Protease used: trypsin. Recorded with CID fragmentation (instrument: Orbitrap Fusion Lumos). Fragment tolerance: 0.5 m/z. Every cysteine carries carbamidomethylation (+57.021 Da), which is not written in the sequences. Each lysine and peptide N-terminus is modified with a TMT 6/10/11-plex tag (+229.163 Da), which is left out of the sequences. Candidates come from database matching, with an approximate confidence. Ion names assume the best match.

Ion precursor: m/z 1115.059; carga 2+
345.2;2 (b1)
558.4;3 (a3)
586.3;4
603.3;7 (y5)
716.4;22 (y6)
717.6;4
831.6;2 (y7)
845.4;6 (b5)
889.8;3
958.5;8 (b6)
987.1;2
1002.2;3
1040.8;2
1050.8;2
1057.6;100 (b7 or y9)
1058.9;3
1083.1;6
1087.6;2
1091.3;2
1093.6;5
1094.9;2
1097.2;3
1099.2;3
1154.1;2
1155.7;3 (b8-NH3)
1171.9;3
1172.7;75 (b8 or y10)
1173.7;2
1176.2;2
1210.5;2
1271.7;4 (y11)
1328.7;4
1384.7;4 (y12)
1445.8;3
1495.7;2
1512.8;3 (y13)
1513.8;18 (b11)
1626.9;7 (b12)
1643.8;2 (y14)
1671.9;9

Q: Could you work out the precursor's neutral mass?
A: Mass (neutral) 2228.103 Da, computed as (m/z − 1.00728) × 2.

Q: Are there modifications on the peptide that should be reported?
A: No reportable modification.

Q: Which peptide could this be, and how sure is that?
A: DLQMQLVDPEDIPAMER
Assignment confidence: confident
Other candidates: none

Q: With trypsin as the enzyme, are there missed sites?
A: No.

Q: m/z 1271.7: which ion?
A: Identity of m/z 1271.7: y11 - the last 11 residues (VDPEDIPAMER), charge 1+.

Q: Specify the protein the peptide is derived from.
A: Myomegalin (PDE4DIP, Q5VU43), residues 813 to 829.